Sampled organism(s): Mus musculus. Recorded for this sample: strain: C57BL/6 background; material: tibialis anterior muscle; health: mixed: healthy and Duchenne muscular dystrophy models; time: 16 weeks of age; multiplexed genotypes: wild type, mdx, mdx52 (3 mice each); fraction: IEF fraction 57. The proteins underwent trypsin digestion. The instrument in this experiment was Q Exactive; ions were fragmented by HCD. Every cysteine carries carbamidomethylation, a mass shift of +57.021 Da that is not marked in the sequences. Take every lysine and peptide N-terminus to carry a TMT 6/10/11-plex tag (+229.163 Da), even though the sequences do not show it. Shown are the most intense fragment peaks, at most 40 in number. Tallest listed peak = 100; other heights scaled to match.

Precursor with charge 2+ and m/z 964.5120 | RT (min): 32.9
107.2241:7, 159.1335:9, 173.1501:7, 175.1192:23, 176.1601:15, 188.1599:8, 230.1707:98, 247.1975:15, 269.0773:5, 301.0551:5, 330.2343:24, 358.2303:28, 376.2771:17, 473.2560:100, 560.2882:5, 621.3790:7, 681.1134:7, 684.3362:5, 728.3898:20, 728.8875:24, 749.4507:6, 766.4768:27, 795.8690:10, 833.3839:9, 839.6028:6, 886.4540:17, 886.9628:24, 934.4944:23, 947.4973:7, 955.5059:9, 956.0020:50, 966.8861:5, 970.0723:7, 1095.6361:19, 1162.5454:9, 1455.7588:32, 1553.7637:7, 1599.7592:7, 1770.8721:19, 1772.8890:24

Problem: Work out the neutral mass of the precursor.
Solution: The value is 1927.009 Da, the product of (m/z − 1.00728) and 2.

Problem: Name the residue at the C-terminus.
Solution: Arginine (R).

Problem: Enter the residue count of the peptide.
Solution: It has 13 residues.

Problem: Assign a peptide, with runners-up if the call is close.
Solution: QDSSGQ[Deamidated]SLESFKR, 95%

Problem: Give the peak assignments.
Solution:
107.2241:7 [?], 159.1335:9 [?], 173.1501:7 [?], 175.1192:23 [y1], 176.1601:15 [?], 188.1599:8 [?], 230.1707:98 [whole tag], 247.1975:15 [?], 269.0773:5 [?], 301.0551:5 [?], 330.2343:24 [a1], 358.2303:28 [b1], 376.2771:17 [?], 473.2560:100 [b2], 560.2882:5 [b3], 621.3790:7 [?], 681.1134:7 [?], 684.3362:5 [?], 728.3898:20 [y11++], 728.8875:24 [y11++ isotope], 749.4507:6 [y4-NH3], 766.4768:27 [y4], 795.8690:10 [?], 833.3839:9 [b6], 839.6028:6 [?], 886.4540:17 [?], 886.9628:24 [?], 934.4944:23 [?], 947.4973:7 [?], 955.5059:9 [precursor-H2O++], 956.0020:50 [precursor-NH3++], 966.8861:5 [?], 970.0723:7 [?], 1095.6361:19 [y7], 1162.5454:9 [b9], 1455.7588:32 [y11], 1553.7637:7 [y12-NH3], 1599.7592:7 [?], 1770.8721:19 [?], 1772.8890:24 [?]

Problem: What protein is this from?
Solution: Myosin-binding protein C, fast-type (Mybpc2, Q5XKE0), residues 154 to 166.

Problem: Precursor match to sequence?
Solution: Calculated m/z: 964.5099; error: +2.2 ppm.

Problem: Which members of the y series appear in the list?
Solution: y1, y4, y7 and y11.